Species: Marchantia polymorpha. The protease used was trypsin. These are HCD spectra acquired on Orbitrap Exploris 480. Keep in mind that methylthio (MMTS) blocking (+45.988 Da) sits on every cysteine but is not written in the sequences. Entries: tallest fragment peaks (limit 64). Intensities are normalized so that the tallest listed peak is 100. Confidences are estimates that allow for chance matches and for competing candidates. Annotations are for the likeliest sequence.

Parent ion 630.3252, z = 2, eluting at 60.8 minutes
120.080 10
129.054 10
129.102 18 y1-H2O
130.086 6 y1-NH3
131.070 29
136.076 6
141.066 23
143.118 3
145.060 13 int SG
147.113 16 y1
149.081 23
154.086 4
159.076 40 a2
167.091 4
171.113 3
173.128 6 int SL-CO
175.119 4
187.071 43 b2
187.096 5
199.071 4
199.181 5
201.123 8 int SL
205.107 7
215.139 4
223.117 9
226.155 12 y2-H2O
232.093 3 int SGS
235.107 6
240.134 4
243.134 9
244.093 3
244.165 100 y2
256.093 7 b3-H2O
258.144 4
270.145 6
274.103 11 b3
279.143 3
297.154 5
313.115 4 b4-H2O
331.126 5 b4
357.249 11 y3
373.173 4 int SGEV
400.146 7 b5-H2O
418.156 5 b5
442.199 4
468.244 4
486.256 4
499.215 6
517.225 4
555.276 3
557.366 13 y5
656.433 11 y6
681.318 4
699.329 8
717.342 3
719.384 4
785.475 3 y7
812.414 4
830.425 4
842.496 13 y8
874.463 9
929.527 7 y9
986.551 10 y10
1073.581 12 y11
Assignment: GESGSGEVSLIPK
Probability correct: 0.99
Precursor error: -3.7 ppm; Share of listed intensity explained: 60%; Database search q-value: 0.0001; Protein: 2-hydroxyacyl-CoA lyase (AXG93_3114s1020, A0A176W849); Observed mass: 1258.636 Da; Stretches of unproven order: G1-E2, S9-L10